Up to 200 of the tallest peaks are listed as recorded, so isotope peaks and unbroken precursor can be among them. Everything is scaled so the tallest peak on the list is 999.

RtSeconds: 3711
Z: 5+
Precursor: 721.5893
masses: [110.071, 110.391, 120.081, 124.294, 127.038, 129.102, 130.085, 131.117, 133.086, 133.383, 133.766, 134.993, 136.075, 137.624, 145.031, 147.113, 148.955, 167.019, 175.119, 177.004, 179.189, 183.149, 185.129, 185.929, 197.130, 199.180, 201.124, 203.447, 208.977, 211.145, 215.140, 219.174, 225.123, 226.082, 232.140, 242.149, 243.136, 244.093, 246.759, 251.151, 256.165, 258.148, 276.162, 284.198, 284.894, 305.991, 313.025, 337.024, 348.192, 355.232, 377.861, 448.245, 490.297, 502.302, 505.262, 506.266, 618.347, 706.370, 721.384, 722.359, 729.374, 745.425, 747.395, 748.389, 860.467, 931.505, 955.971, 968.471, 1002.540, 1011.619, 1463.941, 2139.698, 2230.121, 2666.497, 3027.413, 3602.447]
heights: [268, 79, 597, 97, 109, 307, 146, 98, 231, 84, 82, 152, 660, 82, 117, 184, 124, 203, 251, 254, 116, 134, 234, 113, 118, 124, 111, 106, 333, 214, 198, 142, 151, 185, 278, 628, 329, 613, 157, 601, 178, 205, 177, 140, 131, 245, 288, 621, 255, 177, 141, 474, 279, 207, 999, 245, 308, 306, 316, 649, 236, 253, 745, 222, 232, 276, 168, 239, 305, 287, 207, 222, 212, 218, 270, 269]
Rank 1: HLVTM[Oxidation]ATSEHVIMQNEALVALALIAALELGTAEK (low) or HLVTMATSEHVIM[Oxidation]QNEALVALALIAALELGTAEK (very low)
Too few site-determining ions to place the modification firmly.
Protein: Rap1 GTPase-GDP dissociation stimulator 1 (RAP1GDS1, P52306) | Precursor neutral mass: 3602.910 Da
Peaks accounted for (best match): 505.262: y5, 747.395: y7, 251.151: b2, 448.245: y4, 618.347: y6, 129.102: y1-H2O, 1002.540: y10, 931.505: y9, 110.071: imm(H), 506.266: y5 13C, 968.471: b9-H2O, 729.374: y7-H2O, 860.467: y8, 258.148: y2-H2O, 147.113: y1, 256.165: int ALA, 355.232: int ALVA, 130.085: y1-NH3, 284.198: int ALV

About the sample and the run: Sample species: Homo sapiens. Proteins were proteolysed with trypsin. Which fragmentation method? HCD.